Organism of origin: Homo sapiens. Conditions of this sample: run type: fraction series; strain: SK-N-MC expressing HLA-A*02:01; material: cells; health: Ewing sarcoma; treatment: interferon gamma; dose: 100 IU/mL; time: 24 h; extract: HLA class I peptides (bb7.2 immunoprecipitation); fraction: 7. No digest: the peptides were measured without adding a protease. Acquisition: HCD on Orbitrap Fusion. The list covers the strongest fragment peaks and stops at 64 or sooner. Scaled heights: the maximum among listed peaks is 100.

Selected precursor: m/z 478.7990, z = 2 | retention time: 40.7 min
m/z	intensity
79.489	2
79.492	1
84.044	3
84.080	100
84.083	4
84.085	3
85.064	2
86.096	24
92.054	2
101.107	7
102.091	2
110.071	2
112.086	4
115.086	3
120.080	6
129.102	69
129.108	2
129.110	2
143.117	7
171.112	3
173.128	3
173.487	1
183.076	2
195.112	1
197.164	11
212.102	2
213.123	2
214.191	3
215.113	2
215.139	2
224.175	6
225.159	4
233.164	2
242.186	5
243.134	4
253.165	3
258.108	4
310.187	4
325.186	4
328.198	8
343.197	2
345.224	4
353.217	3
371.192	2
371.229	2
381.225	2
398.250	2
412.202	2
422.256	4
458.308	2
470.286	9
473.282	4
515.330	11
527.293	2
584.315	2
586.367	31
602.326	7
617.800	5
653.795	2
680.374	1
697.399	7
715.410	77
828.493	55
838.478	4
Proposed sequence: KLEAGIRGI (98%)
PTMs: none | Formula: C42H77N13O12 | Bonds covered: 6 of 8 | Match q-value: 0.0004 | Protein's organism: Homo sapiens | Stretches of unproven order: R7-I9
Peak labels:
84.044 → imm. E-H2O
84.080 → imm. K-NH3
86.096 → imm. L/I
101.107 → a1
112.086 → imm. R-NH3
171.112 → y2-H2O
213.123 → b4-NH3(2+)
214.191 → a2
215.139 → int. LE-CO
224.175 → b2-H2O
225.159 → b2-NH3
242.186 → b2
243.134 → int. LE
258.108 → int. EAG
328.198 → y3-NH3
345.224 → y3
353.217 → b3-H2O
371.192 → int. LEAG
371.229 → b3
398.250 → int. AGIR
458.308 → y4
470.286 → parent-NH3(2+)
515.330 → y5
586.367 → y6
697.399 → y7-H2O
715.410 → y7
828.493 → y8